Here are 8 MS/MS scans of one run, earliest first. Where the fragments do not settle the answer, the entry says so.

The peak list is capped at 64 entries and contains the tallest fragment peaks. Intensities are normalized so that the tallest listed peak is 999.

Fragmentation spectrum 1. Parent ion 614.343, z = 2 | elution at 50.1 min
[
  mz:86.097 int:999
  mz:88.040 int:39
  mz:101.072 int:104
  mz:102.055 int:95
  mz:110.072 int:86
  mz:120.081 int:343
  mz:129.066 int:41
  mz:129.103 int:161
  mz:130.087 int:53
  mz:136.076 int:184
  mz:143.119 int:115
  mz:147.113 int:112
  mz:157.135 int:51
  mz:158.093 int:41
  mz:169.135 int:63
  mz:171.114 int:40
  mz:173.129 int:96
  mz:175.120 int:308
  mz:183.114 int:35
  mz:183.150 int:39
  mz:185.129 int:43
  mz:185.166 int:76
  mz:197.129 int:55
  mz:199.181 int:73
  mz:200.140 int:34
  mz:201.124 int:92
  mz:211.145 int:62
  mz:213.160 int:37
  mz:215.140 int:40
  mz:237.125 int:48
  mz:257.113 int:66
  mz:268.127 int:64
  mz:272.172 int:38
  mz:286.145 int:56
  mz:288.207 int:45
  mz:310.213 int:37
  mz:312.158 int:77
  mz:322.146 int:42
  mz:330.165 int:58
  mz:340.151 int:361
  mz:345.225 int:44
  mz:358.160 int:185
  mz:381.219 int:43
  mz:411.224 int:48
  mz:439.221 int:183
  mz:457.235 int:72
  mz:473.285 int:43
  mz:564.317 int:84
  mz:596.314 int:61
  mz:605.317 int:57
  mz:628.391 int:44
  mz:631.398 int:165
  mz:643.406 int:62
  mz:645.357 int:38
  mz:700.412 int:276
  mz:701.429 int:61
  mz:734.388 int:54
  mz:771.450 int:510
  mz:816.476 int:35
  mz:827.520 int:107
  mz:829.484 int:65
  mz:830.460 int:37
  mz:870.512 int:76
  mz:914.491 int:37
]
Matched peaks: 175.120 -> y1 +R | 288.207 -> y2 +L | 345.225 -> y3 +G | 473.285 -> y4 +Q | 700.412 -> y7 +GGL | 771.450 -> y8 +A | 870.512 -> y9 +V | 257.113 -> b2 +(fo)-LD | 358.160 -> b3 +T | 457.235 -> b4 +V | 158.093 -> y1-NH3 | 340.151 -> b3-H2O | 439.221 -> b4-H2O | 330.165 -> a3 | 129.066 -> AG internal | 143.119 -> VA-CO internal | 171.114 -> VA internal | 173.129 -> TV-CO internal | 183.114 -> TV-H2O internal | 201.124 -> TV internal | 86.097 -> imm L/I | 88.040 -> imm D | 101.072 -> imm Q
Assignment: (fo)-LDTVAGGLQGLR (highly likely, 90%)
Share of listed intensity explained: 56%; Backbone bonds with an ion: 8 of 11; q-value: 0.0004

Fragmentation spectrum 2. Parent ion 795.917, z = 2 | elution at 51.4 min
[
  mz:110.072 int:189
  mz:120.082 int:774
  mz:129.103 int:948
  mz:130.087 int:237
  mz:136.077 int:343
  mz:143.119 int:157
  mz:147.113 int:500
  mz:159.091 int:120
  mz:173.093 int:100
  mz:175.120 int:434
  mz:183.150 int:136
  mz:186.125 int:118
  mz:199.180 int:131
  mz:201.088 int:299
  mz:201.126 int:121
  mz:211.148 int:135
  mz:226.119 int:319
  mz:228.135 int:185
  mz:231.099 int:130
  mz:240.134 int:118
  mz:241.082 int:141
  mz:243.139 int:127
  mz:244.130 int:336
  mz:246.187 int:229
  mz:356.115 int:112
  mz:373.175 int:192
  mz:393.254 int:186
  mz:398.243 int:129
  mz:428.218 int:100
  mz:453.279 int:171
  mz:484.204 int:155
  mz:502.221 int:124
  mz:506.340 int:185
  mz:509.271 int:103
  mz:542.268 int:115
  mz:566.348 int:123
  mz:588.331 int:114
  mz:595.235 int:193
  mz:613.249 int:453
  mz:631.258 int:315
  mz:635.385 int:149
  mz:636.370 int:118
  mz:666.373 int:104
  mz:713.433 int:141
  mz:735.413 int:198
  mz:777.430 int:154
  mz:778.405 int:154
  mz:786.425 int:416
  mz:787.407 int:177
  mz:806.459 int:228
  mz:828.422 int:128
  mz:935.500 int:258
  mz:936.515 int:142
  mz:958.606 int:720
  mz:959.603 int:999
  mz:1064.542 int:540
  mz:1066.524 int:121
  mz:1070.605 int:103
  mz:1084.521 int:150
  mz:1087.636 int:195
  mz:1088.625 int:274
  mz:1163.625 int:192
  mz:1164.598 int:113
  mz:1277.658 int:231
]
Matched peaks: 175.120 -> y1 +R | 735.413 -> y6 | 806.459 -> y7 +A | 935.500 -> y8 +Q(deam) | 1064.542 -> y9 +E | 1163.625 -> y10 +V | 1277.658 -> y11 +N | 201.088 -> b2 +EA | 428.218 -> b4 +IN | 509.271 -> b5-H2O | 173.093 -> a2 | 787.407 -> prec-NH3^2+ | 398.243 -> AINV internal | 120.082 -> imm F
Assignment: EAINVEQ(deam)AFQTIAR (almost certain, 99%)
Share of listed intensity explained: 25%; Backbone bonds with an ion: 8 of 13; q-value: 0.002

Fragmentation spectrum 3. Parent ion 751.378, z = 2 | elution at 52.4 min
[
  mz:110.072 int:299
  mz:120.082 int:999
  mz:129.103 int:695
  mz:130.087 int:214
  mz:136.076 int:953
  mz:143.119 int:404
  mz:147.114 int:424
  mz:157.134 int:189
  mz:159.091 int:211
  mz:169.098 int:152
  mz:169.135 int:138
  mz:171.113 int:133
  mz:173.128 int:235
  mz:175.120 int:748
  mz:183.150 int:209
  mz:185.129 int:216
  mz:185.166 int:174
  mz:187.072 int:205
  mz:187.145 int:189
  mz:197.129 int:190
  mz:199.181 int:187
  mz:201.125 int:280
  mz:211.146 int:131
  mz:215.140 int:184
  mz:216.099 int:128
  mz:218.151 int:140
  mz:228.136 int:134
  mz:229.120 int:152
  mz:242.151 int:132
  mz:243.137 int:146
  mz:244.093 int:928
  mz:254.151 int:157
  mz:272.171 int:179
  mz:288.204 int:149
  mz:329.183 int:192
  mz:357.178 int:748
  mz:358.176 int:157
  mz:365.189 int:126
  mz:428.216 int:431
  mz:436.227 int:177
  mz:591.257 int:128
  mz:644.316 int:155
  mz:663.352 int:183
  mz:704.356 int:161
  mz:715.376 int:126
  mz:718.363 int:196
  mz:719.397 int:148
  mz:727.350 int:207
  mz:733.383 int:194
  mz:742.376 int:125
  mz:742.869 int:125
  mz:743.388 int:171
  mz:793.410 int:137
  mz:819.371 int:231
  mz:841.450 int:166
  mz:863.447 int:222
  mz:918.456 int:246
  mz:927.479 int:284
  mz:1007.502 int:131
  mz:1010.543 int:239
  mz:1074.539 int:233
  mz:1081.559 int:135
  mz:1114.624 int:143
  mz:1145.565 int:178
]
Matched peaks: 147.114 -> y1 +K | 218.151 -> y2 +A | 365.189 -> y3 +M(ox) | 436.227 -> y4 +A | 727.350 -> y6 +YQ | 927.479 -> y8 +SL | 1074.539 -> y9 +F | 1145.565 -> y10 +A | 187.072 -> b2 +(fo)-SA | 244.093 -> b3 +G | 357.178 -> b4 +L | 428.216 -> b5 +A | 129.103 -> y1-H2O | 130.087 -> y1-NH3 | 201.125 -> y2-NH3 | 663.352 -> y6-CH4SO | 644.316 -> b7-H2O | 216.099 -> a3 | 329.183 -> a4 | 742.376 -> prec-H2O^2+ | 742.869 -> prec-NH3^2+ | 143.119 -> GL-CO internal | 157.134 -> LA-CO internal | 171.113 -> GL internal | 185.129 -> LA internal | 242.151 -> AGL internal | 120.082 -> imm F | 136.076 -> imm Y
Assignment: (fo)-SAGLAFSLYQAM(ox)AK (highly likely, 90%)
Share of listed intensity explained: 57%; Backbone bonds with an ion: 10 of 13; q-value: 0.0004

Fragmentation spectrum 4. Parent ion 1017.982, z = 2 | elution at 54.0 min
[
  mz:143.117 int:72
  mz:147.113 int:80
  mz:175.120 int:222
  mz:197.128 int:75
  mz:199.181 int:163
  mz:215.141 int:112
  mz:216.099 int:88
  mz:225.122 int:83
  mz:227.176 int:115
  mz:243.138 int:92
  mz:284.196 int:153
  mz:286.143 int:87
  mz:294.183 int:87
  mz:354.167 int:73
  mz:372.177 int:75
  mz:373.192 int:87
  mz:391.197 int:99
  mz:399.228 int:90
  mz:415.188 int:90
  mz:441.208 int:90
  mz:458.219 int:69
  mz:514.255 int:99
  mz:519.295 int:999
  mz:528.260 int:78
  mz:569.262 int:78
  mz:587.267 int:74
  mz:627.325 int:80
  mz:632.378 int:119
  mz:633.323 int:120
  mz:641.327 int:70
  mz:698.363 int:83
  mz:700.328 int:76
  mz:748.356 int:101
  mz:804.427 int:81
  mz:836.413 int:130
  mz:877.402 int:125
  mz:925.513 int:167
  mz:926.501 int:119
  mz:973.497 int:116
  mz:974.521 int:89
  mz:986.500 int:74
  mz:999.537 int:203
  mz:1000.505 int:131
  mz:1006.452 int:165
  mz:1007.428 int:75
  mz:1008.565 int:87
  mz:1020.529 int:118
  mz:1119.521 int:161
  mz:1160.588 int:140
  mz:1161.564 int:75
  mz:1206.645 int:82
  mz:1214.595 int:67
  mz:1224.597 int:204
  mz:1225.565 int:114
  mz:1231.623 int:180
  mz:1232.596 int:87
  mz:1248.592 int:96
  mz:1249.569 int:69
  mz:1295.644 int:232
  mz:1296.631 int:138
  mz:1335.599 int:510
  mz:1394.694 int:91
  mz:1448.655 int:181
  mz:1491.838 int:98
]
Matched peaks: 175.120 -> y1 +R | 391.197 -> y3 +SE | 633.323 -> y5 +LE | 748.356 -> y6 +D | 877.402 -> y7 +E | 1006.452 -> y8 +Q(deam) | 1119.521 -> y9 +L | 1335.599 -> y11 +SE | 1448.655 -> y12 +I | 243.138 -> b2 +EL | 372.177 -> b3 +E | 587.267 -> b5 +SQ | 373.192 -> y3-H2O | 225.122 -> b2-H2O | 354.167 -> b3-H2O | 441.208 -> b4-H2O | 569.262 -> b5-H2O | 215.141 -> a2
Assignment: ELESQISELQ(deam)EDLESER (almost certain, 99%)
Share of listed intensity explained: 30%; Backbone bonds with an ion: 11 of 16; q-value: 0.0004

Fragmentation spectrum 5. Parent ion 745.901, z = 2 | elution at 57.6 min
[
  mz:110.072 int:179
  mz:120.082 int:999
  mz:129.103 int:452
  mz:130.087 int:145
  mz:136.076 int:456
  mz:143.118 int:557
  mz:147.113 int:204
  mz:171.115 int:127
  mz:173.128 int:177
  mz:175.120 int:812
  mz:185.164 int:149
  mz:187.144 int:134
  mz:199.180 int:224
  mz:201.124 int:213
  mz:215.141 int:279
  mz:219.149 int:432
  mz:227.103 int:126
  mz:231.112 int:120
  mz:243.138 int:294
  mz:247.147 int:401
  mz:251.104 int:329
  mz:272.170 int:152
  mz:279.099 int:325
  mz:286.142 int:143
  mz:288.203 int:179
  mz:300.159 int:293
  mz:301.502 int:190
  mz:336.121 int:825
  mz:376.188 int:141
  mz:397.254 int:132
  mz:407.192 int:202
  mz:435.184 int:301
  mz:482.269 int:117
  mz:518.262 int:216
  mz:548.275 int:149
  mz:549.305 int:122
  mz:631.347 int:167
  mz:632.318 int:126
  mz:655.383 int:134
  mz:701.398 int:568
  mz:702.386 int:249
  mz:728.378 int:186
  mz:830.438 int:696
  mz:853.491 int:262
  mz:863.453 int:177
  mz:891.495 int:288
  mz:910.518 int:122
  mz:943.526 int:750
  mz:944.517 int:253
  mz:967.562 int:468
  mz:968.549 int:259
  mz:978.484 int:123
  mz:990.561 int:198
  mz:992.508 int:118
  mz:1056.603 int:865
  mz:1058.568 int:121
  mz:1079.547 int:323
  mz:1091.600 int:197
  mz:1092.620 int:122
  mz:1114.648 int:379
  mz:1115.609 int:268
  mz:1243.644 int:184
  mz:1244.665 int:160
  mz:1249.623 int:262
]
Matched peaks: 175.120 -> y1 +R | 288.203 -> y2 +L | 701.398 -> y7 | 830.438 -> y8 +E | 943.526 -> y9 +L | 1056.603 -> y10 +L | 279.099 -> b2 +DY | 336.121 -> b3 +G | 435.184 -> b4 +V | 548.275 -> b5 +L | 251.104 -> a2 | 407.192 -> a4 | 286.142 -> S(fo)GL internal | 300.159 -> LEG internal | 136.076 -> imm Y
Assignment: DYGVLLEGS(fo)GLALR (more likely than not, 80%) / another sequence or form (less likely, 20%)

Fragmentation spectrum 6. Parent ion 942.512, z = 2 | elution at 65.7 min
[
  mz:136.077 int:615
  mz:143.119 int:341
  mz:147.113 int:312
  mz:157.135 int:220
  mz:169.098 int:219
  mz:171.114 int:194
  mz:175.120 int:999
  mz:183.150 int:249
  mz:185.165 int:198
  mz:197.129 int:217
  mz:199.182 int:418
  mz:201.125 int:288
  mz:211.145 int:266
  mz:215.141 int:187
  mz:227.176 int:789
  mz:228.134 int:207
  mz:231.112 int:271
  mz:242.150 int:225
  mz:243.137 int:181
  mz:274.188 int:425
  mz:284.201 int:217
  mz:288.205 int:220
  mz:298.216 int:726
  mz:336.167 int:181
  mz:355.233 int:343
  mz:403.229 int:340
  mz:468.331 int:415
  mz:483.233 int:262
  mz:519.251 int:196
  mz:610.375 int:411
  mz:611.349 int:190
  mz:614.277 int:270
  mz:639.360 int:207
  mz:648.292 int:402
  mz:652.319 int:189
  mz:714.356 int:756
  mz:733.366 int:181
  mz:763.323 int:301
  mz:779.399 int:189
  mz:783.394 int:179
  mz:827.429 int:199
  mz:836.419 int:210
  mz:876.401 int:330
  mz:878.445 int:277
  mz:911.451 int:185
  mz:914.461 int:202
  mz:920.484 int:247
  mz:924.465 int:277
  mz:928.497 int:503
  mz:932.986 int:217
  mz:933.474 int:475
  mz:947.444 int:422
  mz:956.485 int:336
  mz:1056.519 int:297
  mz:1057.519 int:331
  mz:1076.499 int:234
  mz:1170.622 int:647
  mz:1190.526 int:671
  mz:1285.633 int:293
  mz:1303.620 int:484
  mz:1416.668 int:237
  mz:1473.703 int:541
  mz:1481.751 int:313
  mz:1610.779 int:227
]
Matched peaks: 147.113 -> y1 +K | 519.251 -> y5 | 648.292 -> y6 +E | 763.323 -> y7 +D | 876.401 -> y8 +L | 947.444 -> y9 +A | 1076.499 -> y10 +E | 1190.526 -> y11 +N | 1303.620 -> y12 +I | 652.319 -> y12^2+ | 1416.668 -> y13 +L | 1473.703 -> y14 +G | 227.176 -> b2 +IL | 298.216 -> b3 +A | 468.331 -> b5 +IG | 199.182 -> a2 | 242.150 -> AIG internal | 284.201 -> IGL internal
Assignment: ILAIGLINEALDEGDAQ(deam)K (highly likely, 95%)
Share of listed intensity explained: 34%; Backbone bonds with an ion: 13 of 17; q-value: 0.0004

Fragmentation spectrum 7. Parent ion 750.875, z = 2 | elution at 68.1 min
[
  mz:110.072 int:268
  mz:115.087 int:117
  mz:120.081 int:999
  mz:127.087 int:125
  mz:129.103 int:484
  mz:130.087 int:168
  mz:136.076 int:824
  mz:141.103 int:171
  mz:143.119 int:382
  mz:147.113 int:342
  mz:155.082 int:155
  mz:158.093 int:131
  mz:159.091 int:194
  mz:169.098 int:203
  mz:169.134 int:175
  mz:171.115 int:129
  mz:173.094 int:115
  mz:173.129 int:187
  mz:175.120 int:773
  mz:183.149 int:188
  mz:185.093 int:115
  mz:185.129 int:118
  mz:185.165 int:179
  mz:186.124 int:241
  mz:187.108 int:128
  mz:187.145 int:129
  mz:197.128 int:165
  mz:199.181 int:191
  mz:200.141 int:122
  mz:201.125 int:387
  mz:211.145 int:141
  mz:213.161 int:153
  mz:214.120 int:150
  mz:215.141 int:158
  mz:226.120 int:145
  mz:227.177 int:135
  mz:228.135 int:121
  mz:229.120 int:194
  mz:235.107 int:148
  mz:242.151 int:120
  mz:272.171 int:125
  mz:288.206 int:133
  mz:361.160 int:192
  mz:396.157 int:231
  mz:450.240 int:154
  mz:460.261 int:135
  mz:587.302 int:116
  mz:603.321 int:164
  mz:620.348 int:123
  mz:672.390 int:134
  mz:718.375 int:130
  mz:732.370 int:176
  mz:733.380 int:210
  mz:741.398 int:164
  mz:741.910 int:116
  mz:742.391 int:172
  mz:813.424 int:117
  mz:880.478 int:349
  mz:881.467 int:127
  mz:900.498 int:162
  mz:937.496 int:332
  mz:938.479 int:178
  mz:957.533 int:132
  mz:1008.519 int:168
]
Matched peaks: 175.120 -> y1 +R | 450.240 -> y4 +FAG | 620.348 -> y6 +GI | 880.478 -> y8 +PY | 937.496 -> y9 +G | 1008.519 -> y10 +A | 396.157 -> b3 +(fo)-FYG | 158.093 -> y1-NH3 | 603.321 -> y6-NH3 | 226.120 -> GPA internal | 120.081 -> imm F | 136.076 -> imm Y
Assignment: (fo)-FYGPAGPYGIFAGR (highly likely, 85%) / another sequence or form (less likely, 15%)
Share of listed intensity explained: 33%; Backbone bonds with an ion: 7 of 13; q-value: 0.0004

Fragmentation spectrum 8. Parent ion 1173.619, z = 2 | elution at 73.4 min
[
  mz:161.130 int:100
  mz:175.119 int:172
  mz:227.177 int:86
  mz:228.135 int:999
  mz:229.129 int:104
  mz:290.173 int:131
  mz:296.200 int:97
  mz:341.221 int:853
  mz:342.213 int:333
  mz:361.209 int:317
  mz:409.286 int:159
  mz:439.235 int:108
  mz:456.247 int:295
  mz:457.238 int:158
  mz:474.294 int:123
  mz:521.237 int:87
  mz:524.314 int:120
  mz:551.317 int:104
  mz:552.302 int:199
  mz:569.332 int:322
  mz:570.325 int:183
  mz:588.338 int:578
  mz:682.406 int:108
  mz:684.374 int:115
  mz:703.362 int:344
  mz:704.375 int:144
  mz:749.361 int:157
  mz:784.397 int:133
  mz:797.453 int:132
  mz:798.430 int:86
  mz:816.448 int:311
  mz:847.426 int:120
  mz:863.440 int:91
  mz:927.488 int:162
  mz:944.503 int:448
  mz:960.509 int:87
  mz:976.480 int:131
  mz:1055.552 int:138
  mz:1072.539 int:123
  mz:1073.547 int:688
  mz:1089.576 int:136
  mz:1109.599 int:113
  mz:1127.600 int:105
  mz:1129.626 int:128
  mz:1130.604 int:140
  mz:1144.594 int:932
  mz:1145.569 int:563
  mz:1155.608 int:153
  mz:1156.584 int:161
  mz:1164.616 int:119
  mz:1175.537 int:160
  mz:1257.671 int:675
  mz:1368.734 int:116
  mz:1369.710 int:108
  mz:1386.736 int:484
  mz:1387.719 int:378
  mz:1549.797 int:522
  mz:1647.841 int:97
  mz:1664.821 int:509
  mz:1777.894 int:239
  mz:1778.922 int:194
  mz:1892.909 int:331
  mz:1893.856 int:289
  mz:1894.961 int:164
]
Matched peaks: 161.130 -> y1 +K(me) | 290.173 -> y2 +E | 361.209 -> y3 +A | 474.294 -> y4 +I | 588.338 -> y5 +N | 703.362 -> y6 +D | 816.448 -> y7 +L | 944.503 -> y8 +Q | 1073.547 -> y9 +E | 1144.594 -> y10 +A | 1257.671 -> y11 +L | 1386.736 -> y12 +E | 1549.797 -> y13 +Y | 1664.821 -> y14 +D | 1777.894 -> y15 +L | 1892.909 -> y16 +D | 228.135 -> b2 +LN | 341.221 -> b3 +L | 569.332 -> b5 +LD | 682.406 -> b6 +L | 797.453 -> b7 +D | 960.509 -> b8 +Y | 570.325 -> y5-H2O | 798.430 -> y7-H2O | 927.488 -> y8-NH3 | 1055.552 -> y9-H2O | 1369.710 -> y12-NH3 | 551.317 -> b5-H2O | 552.302 -> b5-NH3 | 1072.539 -> b9-NH3 | 1164.616 -> prec-H2O^2+ | 227.177 -> LL internal | 456.247 -> NLLD internal
Assignment: LNLLDLDYELAEQLDNIAEK(me) (more likely than not, 70%) / LNLLDLDYELAEQLDNIAE(me)K (less likely, 20%)
Positional isomers that this scan does not fully resolve.

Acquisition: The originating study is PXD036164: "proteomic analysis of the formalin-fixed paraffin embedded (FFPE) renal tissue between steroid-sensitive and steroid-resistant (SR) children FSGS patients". The biological source of the sample is Homo sapiens. Sample conditions: material: kidney biopsy, formalin-fixed paraffin-embedded; clinical group: focal segmental glomerulosclerosis (children). Digestion enzyme: trypsin. Fragmentation was carried out by HCD, with Q Exactive HF as the instrument.